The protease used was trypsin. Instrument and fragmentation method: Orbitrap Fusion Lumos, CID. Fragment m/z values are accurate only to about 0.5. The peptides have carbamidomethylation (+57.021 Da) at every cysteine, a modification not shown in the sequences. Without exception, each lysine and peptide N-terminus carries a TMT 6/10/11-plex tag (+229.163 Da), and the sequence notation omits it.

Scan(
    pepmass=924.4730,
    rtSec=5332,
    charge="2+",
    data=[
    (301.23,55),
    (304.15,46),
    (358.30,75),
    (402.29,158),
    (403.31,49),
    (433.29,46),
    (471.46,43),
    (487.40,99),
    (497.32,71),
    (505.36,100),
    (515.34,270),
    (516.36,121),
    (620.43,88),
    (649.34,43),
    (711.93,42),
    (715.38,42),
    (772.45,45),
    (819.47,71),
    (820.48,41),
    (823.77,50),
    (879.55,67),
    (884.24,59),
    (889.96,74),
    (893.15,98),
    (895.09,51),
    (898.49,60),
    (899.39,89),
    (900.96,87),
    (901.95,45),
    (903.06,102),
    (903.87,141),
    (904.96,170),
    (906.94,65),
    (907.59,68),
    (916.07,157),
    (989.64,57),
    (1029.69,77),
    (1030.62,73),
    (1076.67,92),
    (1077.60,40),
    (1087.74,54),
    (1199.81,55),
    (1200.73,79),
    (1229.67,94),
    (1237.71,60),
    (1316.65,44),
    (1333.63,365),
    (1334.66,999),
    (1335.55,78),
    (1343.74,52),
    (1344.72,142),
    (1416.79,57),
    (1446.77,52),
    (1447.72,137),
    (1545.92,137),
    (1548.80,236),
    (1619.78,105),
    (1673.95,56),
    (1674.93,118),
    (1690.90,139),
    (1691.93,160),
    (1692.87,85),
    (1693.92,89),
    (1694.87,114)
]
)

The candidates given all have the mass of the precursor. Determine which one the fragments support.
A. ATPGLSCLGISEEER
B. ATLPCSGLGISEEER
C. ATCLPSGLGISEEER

The answer is ATLPCSGLGISEEER, option B. b and y ions with a match: 11 for A, 16 for B and 14 for C.

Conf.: confident, 99%
Identified fragments: 301.23 is b1, 304.15 is y2, 402.29 is b2, 403.31 is b2 isotope, 433.29 is y3, 487.40 is a3, 497.32 is b3-H2O, 515.34 is b3, 516.36 is b3 isotope, 649.34 is y5, 772.45 is b5, 819.47 is y7, 820.48 is y7 isotope, 898.49 is b7-H2O, 989.64 is y9, 1029.69 is b8, 1076.67 is y10, 1077.60 is y10 isotope, 1199.81 is b10, 1316.65 is y12-NH3, 1333.63 is y12, 1446.77 is y13, 1673.95 is b14